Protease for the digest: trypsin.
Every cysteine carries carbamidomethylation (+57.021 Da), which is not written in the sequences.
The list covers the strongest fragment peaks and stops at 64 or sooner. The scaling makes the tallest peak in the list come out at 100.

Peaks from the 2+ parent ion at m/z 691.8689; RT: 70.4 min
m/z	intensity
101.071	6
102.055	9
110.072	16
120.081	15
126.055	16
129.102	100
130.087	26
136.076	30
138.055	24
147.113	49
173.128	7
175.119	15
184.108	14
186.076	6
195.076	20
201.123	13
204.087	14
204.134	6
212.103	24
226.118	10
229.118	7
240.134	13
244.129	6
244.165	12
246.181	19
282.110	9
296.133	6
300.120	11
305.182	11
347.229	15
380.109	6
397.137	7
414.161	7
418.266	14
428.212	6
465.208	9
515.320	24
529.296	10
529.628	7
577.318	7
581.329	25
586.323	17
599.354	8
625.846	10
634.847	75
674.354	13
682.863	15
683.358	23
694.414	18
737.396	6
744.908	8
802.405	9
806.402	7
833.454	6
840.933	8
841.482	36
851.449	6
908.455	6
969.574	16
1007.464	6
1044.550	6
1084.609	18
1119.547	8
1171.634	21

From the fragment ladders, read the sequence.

The precursor ion (m/z 691.8689, charge 2+) has a neutral mass of 1381.723 Da.

From a start of water plus a proton (19.018), the y ions read from the C-terminal end:
y1 147.113: +128.095 = K
y2 246.181: +99.068 = V
y3 347.229: +101.048 = T
y4 418.266: +71.037 = A
y5 581.329: +163.063 = Y
y6 694.414: +113.085 = L/I
y7 841.482: +147.068 = F
y8 969.574: +128.092 = K
y9 1084.609: +115.035 = D
y10 1171.634: +87.025 = S
Step from the last y ion to MH+: 211.10 = perhaps N + P (order unknown)

Starting from a proton (1.007), the b series reads from the N-terminus:
b2 212.103: +211.096 = perhaps N + P (order unknown)
b4 414.161: +202.058 = perhaps A + M, or D + S (order unknown)
b(n) 802.405: +388.244 = a gap that this step does not resolve

These steps get as far as [211.096]SDKFLYATVK, leaving the gaps open. Read L as L or I.

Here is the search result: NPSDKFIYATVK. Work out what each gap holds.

Gap 211.096 -> NP (211.096)
Whole peptide: calculated 1381.724 Da, measured 1381.723.

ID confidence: confident, 99%
Ions assigned: 120.08 [F immonium], 129.10 [y1-H2O], 130.09 [y1-NH3], 136.08 [Y immonium], 147.11 [y1], 173.13 [int(TV-CO)], 184.11 [a2], 195.08 [b2-NH3], 201.12 [int(TV)], 212.10 [b2], 244.13 [int(DK)], 246.18 [y2], 282.11 [b3-NH3], 300.12 [int(PSD)], 347.23 [y3], 397.14 [b4-NH3], 414.16 [b4], 418.27 [y4], 428.21 [int(PSDK)], 577.32 [y10-H2O²⁺], 581.33 [y5], 586.32 [y10²⁺], 625.85 [y11-H2O²⁺], 634.85 [y11²⁺], 682.86 [precursor-H2O²⁺], 683.36 [precursor-NH3²⁺], 694.41 [y6], 802.41 [b7], 841.48 [y7], 969.57 [y8], 1084.61 [y9], 1119.55 [b10-H2O], 1171.63 [y10]